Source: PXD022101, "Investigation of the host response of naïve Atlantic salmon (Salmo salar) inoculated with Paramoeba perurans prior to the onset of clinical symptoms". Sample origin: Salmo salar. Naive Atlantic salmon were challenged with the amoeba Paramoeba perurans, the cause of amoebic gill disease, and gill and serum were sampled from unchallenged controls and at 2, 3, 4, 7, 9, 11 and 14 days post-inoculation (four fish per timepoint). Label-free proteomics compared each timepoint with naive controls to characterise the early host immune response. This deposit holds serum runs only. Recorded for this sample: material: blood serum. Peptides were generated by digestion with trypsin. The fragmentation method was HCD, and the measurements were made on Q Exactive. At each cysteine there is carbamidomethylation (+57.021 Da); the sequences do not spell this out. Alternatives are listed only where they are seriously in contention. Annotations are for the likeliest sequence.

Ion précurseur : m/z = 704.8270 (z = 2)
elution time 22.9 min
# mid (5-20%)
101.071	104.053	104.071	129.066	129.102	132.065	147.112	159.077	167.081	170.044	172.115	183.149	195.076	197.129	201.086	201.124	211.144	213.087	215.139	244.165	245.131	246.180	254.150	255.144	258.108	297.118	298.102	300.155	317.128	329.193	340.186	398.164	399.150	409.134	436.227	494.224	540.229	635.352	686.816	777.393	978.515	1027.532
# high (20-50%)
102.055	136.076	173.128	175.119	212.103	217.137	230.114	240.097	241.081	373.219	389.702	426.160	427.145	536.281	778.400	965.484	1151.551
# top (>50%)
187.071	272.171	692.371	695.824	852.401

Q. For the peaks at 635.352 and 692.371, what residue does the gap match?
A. The gap amounts to 57.019; the matching residue is glycine (G) at residue mass 57.021.

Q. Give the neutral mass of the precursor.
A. That works out to 1407.639 Da: (m/z − 1.00728) × 2.

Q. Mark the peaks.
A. y1 = 175.12, y2 = 272.17, y3 = 373.22, y4 = 536.28, y5 = 635.35, y6 = 692.37, y7 = 852.40, y8 = 965.48, y10 = 1151.55, b2 = 258.11, y2-NH3 = 255.14, b2-H2O = 240.10, b2-NH3 = 241.08, b3-H2O = 297.12, b3-NH3 = 298.10, b4-H2O = 426.16, b4-NH3 = 427.15, b5-NH3 = 540.23, a1 = 101.07, a2 = 230.11, prec-H2O++ = 695.82, internal EG-CO = 159.08, internal EG = 187.07, internal GEL = 300.16, internal CGV = 317.13, E immonium = 102.06, Y immonium = 136.08

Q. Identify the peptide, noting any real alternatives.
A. QEGELCGVYTPR
Probability: 0.99

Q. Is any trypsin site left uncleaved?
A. Missed cleavages: none.